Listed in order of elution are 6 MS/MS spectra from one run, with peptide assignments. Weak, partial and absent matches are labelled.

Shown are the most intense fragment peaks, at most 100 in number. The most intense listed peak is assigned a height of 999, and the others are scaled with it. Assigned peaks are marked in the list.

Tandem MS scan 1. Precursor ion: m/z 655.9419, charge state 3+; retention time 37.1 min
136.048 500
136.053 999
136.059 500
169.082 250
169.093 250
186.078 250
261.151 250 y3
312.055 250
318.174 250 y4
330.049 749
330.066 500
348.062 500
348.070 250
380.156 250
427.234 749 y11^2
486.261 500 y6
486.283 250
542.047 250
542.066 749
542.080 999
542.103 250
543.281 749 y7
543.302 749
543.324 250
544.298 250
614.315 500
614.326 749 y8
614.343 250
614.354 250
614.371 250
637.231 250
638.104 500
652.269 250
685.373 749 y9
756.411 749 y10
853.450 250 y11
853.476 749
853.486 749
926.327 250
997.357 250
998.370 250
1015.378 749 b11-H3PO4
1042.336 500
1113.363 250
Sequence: GQAADS[Phospho]DDDSAPAAAGPAGGGK 45%; alternatively GQAADSDDDS[Phospho]APAAAGPAGGGK 45%

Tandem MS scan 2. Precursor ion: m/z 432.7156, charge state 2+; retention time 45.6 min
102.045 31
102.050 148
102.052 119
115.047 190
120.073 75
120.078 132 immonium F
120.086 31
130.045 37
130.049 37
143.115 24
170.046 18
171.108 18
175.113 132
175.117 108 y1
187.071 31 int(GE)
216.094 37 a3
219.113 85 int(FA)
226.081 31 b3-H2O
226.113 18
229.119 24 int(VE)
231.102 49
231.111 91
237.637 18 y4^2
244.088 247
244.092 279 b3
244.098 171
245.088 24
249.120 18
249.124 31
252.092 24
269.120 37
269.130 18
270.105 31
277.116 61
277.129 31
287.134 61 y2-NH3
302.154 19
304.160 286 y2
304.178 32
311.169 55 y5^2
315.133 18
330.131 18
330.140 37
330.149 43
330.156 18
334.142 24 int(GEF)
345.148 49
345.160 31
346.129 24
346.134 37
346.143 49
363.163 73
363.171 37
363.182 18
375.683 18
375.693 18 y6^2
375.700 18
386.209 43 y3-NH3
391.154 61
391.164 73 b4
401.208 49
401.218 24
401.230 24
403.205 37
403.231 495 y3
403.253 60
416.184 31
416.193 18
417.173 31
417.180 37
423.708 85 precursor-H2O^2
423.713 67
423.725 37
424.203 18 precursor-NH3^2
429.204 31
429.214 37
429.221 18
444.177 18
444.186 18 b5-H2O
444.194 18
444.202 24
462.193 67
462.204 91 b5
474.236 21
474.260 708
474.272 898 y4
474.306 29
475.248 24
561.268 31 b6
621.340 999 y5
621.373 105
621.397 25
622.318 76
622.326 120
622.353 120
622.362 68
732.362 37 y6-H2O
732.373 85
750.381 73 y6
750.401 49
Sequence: GGEFAVER 99%
Formula: C37H57N11O13
Matched intensity: 48%

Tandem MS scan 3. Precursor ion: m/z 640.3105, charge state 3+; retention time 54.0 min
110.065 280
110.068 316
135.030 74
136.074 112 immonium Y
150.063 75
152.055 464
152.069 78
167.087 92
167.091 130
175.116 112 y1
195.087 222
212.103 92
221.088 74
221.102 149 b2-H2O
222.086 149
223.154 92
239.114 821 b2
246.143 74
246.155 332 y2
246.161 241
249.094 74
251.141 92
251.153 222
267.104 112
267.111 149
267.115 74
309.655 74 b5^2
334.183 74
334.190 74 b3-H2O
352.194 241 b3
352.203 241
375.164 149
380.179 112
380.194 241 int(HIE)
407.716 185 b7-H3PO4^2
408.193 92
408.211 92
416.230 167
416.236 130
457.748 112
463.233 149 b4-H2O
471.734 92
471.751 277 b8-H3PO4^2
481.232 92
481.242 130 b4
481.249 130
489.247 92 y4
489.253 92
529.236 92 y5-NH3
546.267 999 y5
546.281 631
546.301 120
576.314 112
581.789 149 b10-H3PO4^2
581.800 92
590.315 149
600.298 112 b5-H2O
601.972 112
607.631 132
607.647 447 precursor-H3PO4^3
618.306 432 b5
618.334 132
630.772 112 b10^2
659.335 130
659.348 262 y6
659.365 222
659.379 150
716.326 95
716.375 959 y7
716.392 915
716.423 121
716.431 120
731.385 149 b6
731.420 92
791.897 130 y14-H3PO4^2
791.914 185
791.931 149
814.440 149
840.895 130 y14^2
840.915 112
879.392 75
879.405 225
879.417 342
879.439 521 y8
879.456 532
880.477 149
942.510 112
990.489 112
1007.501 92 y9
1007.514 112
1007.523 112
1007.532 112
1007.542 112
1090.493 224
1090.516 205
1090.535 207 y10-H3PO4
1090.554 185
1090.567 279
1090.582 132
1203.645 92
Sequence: THIEHIT[Phospho]QYGIGNEAR 99%
Formula: C79H124N25O29P
Matched intensity: 40%

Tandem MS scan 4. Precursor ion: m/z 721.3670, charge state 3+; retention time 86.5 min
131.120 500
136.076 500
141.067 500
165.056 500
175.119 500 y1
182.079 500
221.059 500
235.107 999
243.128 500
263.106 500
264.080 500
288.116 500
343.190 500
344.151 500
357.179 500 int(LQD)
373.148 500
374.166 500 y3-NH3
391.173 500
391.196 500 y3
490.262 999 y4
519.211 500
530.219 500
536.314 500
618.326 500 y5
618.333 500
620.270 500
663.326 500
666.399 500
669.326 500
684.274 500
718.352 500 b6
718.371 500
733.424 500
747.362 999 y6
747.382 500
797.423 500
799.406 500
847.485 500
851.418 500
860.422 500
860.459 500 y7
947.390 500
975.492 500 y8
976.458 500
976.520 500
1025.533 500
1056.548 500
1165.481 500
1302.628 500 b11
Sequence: DVKDM[Oxidation]LLQDLDLEQVTDR 90%
Formula: C90H152N24O35S
Matched intensity: 25%

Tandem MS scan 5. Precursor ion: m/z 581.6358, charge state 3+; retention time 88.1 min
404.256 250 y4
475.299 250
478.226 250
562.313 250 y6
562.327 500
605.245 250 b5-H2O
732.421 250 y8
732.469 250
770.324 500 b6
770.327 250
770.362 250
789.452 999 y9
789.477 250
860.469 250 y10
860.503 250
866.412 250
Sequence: NFM[Oxidation]VDFLAGGLSAAVSK 90%
Formula: C78H123N19O24S
Matched intensity: 52%

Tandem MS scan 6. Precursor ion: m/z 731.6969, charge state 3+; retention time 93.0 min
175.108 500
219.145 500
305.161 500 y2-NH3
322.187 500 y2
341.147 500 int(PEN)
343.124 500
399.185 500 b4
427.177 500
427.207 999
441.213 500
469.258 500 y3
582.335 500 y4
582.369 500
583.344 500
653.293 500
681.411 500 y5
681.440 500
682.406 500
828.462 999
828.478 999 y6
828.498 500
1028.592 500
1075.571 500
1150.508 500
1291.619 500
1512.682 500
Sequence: EAPTPDVDPENAEFVIFFR 90%
Formula: C101H145N23O32
Matched intensity: 31%

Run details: Derived from Chlamydomonas reinhardtii. Protease: trypsin. Tandem mass spectra were obtained on TripleTOF 5600.